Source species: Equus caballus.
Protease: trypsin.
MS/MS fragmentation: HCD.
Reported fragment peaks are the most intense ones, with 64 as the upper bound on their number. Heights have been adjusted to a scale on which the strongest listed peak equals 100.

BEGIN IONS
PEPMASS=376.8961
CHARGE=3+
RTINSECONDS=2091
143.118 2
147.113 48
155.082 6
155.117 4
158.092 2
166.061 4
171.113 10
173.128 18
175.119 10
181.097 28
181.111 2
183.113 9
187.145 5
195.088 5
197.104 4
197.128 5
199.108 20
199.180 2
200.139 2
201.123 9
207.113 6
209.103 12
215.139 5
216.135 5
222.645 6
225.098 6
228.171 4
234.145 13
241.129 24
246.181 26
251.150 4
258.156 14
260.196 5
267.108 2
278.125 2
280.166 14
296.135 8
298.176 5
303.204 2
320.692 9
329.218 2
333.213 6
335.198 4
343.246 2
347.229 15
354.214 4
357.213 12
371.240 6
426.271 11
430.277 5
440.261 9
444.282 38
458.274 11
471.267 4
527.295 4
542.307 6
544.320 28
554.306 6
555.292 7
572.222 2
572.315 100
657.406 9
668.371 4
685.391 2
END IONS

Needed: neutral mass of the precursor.
Take the m/z, subtract 1.00728, multiply what remains by 3, and you get 1127.666 Da.

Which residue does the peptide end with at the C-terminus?
K = lysine.

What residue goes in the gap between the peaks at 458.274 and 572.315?
The peaks are 114.041 apart, matching asparagine (N) with residue mass 114.043.

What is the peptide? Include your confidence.
TRISNLPTVK
Probability correct: 0.99
Close rivals: none

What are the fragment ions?
mz,ion
147.11,y1
246.18,y2
347.23,y3
444.28,y4
222.65,y4²⁺
258.16,b2
371.24,b3
458.27,b4
572.32,b5
228.17,y2-H2O
329.22,y3-H2O
426.27,y4-H2O
241.13,b2-NH3
354.21,b3-NH3
440.26,b4-H2O
554.31,b5-H2O
555.29,b5-NH3
668.37,b6-NH3
343.25,a3
430.28,a4
544.32,a5
171.11,PT-CO internal
173.13,IS-CO internal
181.10,PT-H2O internal
183.11,IS-H2O internal
199.11,PT internal
201.12,IS internal
280.17,PTV-H2O internal
298.18,PTV internal
471.27,RISN internal

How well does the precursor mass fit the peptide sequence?
Calculated m/z 376.8960 implies an error of +0.2 ppm.

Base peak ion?
m/z 572.315: b5, the first 5 residues (TRISN), charge 1+.

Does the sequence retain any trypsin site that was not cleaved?
Yes: after R2 (1 in all).